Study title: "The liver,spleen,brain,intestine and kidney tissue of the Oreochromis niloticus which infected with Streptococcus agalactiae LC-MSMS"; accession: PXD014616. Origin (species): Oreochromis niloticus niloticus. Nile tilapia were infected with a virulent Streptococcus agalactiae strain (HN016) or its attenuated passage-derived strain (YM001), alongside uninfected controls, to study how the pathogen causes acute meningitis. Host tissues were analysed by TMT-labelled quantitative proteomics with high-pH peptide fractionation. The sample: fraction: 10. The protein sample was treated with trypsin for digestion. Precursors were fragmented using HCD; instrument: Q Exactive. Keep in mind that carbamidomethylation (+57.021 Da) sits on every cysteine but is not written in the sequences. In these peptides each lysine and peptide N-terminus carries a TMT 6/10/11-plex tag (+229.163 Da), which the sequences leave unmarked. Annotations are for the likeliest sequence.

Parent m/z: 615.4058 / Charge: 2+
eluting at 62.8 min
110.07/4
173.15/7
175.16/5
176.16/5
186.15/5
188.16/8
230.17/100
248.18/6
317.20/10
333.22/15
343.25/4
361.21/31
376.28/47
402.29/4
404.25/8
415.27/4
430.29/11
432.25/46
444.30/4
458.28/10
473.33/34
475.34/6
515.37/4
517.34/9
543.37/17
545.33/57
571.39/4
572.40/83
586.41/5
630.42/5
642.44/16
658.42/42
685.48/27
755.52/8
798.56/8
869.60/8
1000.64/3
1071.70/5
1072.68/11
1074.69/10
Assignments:
376.28  y1
475.34  y2
572.40  y3
685.48  y4
798.56  y5
869.60  y6
361.21  b1
432.25  b2
545.33  b3
658.42  b4
333.22  a1
404.25  a2
517.34  a3
630.42  a4
230.17  tag ion
Interpretation: MALLPVK
Estimated confidence: 99%
PTMs: only the fixed ones
Calculated mass: 1228.7983 Da
Error: -1.0 ppm
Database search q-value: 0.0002
Neutral mass: 1228.797 Da
Stretches of unproven order: none